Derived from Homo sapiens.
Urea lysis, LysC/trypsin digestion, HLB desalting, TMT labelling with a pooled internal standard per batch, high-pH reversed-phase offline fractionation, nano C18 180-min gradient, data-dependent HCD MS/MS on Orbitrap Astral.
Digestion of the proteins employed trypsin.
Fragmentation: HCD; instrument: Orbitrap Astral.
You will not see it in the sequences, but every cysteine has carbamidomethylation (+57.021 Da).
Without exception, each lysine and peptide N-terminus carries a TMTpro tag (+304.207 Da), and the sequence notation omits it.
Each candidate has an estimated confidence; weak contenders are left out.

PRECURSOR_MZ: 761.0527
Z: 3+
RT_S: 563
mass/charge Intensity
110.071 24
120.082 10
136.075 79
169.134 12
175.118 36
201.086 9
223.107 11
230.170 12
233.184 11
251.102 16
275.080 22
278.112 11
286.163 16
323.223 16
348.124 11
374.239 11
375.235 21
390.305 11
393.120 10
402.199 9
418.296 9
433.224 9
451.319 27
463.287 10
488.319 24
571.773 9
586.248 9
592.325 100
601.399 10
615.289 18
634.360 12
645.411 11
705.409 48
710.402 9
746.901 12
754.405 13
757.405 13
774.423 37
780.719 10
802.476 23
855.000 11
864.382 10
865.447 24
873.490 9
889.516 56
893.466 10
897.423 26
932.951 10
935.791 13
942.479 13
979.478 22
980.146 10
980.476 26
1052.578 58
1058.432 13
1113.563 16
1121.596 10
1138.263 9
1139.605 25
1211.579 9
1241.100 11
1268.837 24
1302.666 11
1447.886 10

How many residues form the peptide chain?
Its length is 17 residues.

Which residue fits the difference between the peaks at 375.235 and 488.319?
Measured gap 113.084 versus residue mass 113.084: a match to leucine or isoleucine (L/I).

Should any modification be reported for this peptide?
Nope.

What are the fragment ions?
y1 +R	175.118
y3 +SI	375.235
y4 +L	488.319
y5 +I	601.399
y7 +SN	802.476
y8 +S	889.516
y9 +Y	1052.578
y10 +S	1139.605
y11 +Y	1302.666
b2 +GT	463.287
b3 +E	592.325
b4 +I	705.409
b5 +C	865.447
b6 +N	979.478
y10-H2O	1121.596
b8-H2O	1211.579
int YS-CO	223.107
int YS	251.102
int CN	275.080
int NY	278.112
int SSNI	402.199
imm. Y	136.075
b6 isotope	980.476

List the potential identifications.
GTEICNYSYSSNILSIR
Confidence: confident, 99%